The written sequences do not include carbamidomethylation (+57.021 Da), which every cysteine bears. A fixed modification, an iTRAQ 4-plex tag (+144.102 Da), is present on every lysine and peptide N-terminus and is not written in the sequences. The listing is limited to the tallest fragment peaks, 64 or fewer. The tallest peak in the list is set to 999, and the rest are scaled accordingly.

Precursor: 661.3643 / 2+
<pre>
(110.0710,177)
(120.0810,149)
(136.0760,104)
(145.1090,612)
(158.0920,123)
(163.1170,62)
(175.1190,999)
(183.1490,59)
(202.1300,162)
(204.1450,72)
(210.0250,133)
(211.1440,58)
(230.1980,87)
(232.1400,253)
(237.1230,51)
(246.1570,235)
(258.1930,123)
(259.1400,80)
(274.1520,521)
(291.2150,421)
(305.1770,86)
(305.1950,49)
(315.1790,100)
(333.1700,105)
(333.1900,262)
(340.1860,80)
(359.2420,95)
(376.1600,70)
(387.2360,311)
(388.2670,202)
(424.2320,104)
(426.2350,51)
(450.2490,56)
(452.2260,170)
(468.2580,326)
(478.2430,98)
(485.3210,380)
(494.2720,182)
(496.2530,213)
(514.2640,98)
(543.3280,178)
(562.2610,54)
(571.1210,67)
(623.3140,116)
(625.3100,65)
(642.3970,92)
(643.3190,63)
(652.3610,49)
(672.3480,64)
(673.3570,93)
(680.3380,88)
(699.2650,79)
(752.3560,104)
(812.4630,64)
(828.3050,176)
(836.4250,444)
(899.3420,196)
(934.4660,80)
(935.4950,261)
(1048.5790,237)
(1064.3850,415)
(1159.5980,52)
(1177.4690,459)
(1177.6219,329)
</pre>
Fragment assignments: 145.1090 [cleaved tag] | 158.0920 [y1-NH3] | 175.1190 [y1] | 246.1570 [a1] | 274.1520 [b1] | 359.2420 [a2] | 376.1600 [y2-NH3] | 387.2360 [b2] | 543.3280 [b4] | 642.3970 [b5] | 652.3610 [parent-H2O++] | 680.3380 [y5] | 812.4630 [b7-H2O] | 836.4250 [y7] | 935.4950 [y8] | 1048.5790 [y9]
Match: EIVGVSTVW(+31.99)R
Certainty: 0.90
Error: -1.4 ppm
Source protein: Acyl-coenzyme A thioesterase 9, mitochondrial (Acot9, Q9R0X4)
Location: 45-54
Measured neutral mass: 1320.714 Da

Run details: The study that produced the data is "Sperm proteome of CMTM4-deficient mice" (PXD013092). Sampled organism(s): Mus musculus. The peptides come from proteins digested with trypsin. The spectra were recorded on Q Exactive.